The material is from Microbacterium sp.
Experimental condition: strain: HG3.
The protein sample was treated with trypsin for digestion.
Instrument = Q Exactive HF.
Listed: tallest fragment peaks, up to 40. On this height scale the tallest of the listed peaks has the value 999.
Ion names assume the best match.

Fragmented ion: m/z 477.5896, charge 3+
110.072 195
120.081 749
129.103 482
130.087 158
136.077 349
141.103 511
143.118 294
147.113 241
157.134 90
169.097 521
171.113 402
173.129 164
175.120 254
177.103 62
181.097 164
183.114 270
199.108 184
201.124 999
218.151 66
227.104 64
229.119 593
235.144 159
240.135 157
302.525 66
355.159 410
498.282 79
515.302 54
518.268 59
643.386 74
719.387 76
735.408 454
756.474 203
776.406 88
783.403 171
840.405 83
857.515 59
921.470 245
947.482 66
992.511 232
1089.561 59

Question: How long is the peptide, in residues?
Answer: Residue count: 13.

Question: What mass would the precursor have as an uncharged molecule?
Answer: Using (m/z − 1.00728) × 3, the mass is 1429.747 Da.

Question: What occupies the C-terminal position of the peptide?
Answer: K, that is, lysine.

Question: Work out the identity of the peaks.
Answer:
m/z 201.124: a2
m/z 229.119: b2
m/z 129.103: y1-18
m/z 735.408: y6
m/z 355.159: int(PAAD)
m/z 136.077: imm(Y)
m/z 921.470: y8
m/z 147.113: y1
m/z 992.511: y9
m/z 130.087: y1-17
m/z 240.135: int(PAA)
m/z 218.151: y2
m/z 1089.561: y10

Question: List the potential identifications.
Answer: IDLPAADPEKYAK
Probability correct: 99%